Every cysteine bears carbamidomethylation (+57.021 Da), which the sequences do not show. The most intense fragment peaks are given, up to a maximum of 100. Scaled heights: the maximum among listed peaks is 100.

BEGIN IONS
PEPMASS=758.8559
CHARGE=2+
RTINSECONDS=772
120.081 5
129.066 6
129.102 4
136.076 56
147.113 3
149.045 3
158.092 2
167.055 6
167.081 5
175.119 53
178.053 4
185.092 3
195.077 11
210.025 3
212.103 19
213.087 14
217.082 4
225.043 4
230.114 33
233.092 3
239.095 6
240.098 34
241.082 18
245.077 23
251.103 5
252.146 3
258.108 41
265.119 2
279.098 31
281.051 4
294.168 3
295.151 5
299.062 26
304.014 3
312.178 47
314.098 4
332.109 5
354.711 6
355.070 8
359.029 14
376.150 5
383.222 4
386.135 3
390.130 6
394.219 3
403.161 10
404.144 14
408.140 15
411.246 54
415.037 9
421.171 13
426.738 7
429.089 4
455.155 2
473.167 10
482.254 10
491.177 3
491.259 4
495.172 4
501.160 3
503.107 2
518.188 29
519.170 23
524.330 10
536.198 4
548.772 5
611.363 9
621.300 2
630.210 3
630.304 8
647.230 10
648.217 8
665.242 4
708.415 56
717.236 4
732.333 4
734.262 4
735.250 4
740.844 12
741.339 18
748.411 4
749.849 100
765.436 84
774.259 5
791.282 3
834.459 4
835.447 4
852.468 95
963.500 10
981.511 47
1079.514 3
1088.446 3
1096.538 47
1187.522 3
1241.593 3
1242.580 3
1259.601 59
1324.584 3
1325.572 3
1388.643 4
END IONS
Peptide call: QEYDESGPSIVHR
ID confidence: 0.99
Not ruled out: nothing close
Elemental formula: C64H97N19O24 | Intensity explained: 83%
Annotation: 136.076 is Y immonium; 158.092 is y1-NH3; 167.081 is internal-PS-H2O; 175.119 is y1; 185.092 is internal-PS; 217.082 is internal-ES; 230.114 is a2; 240.098 is b2-H2O; 241.082 is b2-NH3; 245.077 is internal-DE; 251.103 is internal-YD-CO; 258.108 is b2; 279.098 is internal-YD; 294.168 is y2-H2O; 295.151 is y2-NH3; 312.178 is y2; 314.098 is internal-DES-H2O; 332.109 is internal-DES; 354.711 is y6(2+); 383.222 is y7(2+); 390.130 is internal-EYD-H2O; 394.219 is y3-NH3; 403.161 is b3-H2O; 404.144 is b3-NH3; 408.140 is internal-EYD; 411.246 is y3; 421.171 is b3; 426.738 is y8(2+); 482.254 is y9-H2O(2+); 491.259 is y9(2+); 495.172 is internal-YDES; 518.188 is b4-H2O; 519.170 is b4-NH3; 524.330 is y4; 536.198 is b4; 548.772 is y10(2+); 611.363 is y5; 621.300 is y11-H2O(2+); 630.304 is y11(2+); 647.230 is b5-H2O; 648.217 is b5-NH3; 665.242 is b5; 708.415 is y6; 734.262 is b6-H2O; 735.250 is b6-NH3; 748.411 is y7-NH3; 749.849 is p-H2O(2+); 765.436 is y7; 791.282 is b7-H2O; 834.459 is y8-H2O; 835.447 is y8-NH3; 852.468 is y8; 963.500 is y9-H2O; 981.511 is y9; 1079.514 is y10-NH3; 1088.446 is b10-H2O; 1096.538 is y10; 1187.522 is b11-H2O; 1241.593 is y11-H2O; 1242.580 is y11-NH3; 1259.601 is y11; 1324.584 is b12-H2O; 1325.572 is b12-NH3; 1388.643 is y12

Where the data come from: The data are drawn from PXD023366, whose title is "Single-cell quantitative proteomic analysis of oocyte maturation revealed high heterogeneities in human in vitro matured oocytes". Origin (species): Homo sapiens. Proteins were proteolysed with trypsin. Run on Q Exactive HF, fragmented with HCD.